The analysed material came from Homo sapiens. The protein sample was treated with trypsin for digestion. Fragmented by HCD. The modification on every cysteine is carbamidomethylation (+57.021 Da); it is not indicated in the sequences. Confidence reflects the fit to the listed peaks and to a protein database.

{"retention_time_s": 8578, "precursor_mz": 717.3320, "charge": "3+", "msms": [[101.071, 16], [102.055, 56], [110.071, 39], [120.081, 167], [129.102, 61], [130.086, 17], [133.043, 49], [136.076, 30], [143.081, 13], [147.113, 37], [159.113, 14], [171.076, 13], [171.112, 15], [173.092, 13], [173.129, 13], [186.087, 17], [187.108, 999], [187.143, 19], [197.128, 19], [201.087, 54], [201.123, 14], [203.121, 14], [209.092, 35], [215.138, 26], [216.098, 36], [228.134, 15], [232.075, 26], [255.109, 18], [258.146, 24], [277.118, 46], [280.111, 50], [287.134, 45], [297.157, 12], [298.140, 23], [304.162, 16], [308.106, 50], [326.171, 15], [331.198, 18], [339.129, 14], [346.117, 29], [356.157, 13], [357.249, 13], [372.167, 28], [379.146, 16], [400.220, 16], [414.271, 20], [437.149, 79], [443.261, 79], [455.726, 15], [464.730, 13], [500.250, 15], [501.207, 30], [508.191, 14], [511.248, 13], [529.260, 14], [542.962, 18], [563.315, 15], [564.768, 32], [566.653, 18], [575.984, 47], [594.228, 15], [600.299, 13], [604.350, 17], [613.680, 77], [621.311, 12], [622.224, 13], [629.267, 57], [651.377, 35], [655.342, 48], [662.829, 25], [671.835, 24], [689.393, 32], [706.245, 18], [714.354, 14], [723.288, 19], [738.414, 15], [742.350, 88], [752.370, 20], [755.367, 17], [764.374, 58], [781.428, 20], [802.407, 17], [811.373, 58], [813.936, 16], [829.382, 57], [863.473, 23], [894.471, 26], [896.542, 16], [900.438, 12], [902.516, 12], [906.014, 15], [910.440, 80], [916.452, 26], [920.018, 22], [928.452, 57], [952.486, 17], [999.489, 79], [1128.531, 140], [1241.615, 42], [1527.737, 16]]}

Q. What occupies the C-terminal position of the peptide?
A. A = alanine.

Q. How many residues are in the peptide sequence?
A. 19 residues.

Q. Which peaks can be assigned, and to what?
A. y2 +PA = 187.108; b3 +AYH = 372.167; b4 +E = 501.207; b5 +Q = 629.267; b6 +L = 742.350; b7 +S = 829.382; b8 +V = 928.452; b8^2+ = 464.730; b9 +A = 999.489; b9^2+ = 500.250; b10 +E = 1128.531; b10^2+ = 564.768; b11 +I = 1241.615; b11^2+ = 621.311; b12^2+ +T = 671.835; b14 +NA = 1527.737; b14^2+ = 764.374; y3-H2O = 298.140; b7-H2O = 811.373; b8-H2O = 910.440; b8-H2O^2+ = 455.726; b12-H2O^2+ = 662.829; b14-H2O^2+ = 755.367; a6 = 714.354; internal VA = 171.112; internal AE-CO = 173.092; internal LS-CO = 173.129; internal NA = 186.087; internal IT-CO = 187.143; internal IT-H2O = 197.128; internal AE = 201.087; internal LS = 201.123; internal IT = 215.138; internal TN = 216.098; internal AC = 232.075; internal SVA = 258.146; internal FE = 277.118; internal CF-CO = 280.111; internal TNA = 287.134; internal CF = 308.106; internal NAC = 346.117; internal ITNA = 400.220; internal CFE = 437.149; Imm-Q = 101.071; Imm-E = 102.055; Imm-H = 110.071; Imm-F = 120.081; Imm-C(cam) = 133.043; Imm-Y = 136.076

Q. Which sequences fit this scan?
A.
1) AYHEQLSVAEITNACFEPA | 99%

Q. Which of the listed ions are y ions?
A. y2.

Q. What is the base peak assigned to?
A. The annotation at m/z 187.108 is y2, which stands for the last 2 residues (PA), charge 1+.